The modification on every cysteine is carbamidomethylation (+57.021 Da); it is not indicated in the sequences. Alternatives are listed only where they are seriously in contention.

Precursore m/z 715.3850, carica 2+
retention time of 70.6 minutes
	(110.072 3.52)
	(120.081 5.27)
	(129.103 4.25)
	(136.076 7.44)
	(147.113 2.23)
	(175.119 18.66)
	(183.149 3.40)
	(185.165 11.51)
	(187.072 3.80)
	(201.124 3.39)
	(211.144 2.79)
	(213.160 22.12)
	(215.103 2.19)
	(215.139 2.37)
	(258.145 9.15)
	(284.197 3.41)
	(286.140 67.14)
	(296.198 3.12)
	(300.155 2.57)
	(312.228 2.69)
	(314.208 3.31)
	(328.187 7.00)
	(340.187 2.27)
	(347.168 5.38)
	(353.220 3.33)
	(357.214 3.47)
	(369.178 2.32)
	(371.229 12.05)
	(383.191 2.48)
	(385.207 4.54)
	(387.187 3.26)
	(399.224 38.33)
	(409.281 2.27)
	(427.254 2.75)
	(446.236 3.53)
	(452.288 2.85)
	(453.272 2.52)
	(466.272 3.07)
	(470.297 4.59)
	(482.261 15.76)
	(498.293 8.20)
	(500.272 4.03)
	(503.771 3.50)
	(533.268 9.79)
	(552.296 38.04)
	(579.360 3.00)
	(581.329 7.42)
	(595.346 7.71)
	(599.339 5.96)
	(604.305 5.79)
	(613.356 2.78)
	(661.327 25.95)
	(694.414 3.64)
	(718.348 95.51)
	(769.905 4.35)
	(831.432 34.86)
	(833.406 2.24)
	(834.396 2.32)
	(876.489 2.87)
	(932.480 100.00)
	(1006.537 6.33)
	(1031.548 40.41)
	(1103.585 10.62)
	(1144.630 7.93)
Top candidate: ADVLVTLGGASVGDR - high, 90% / ADVIVTLGGASVGDR - very low, 5%
Share of listed intensity explained: 77%
Bonds covered: 12 of 14
Observed mass: 1428.755 Da
Matched peaks, assuming the first: 175.119 [y1] | 185.165 [int. VL-CO] | 187.072 [b2] | 201.124 [int. VT] | 213.160 [int. VL] | 215.103 [int. DV] | 215.139 [int. TL] | 258.145 [a3] | 286.140 [b3] | 296.198 [int. LVT-H2O] | 312.228 [int. VLV] | 314.208 [int. LVT] | 328.187 [int. DVL] | 347.168 [y3] | 371.229 [a4] | 399.224 [b4] | 427.254 [int. DVLV] | 446.236 [y4] | 470.297 [a5] | 498.293 [b5] | 533.268 [y5] | 581.329 [b6-H2O] | 599.339 [b6] | 604.305 [y6] | 661.327 [y7] | 694.414 [b7-H2O] | 718.348 [y8] | 831.432 [y9] | 932.480 [y10] | 1031.548 [y11] | 1144.630 [y12]

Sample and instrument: Source species: Methylocystis hydrogenophila. Experimental condition: strain: SC2; material: cells. Digest: trypsin. Instrument of acquisition: Q Exactive.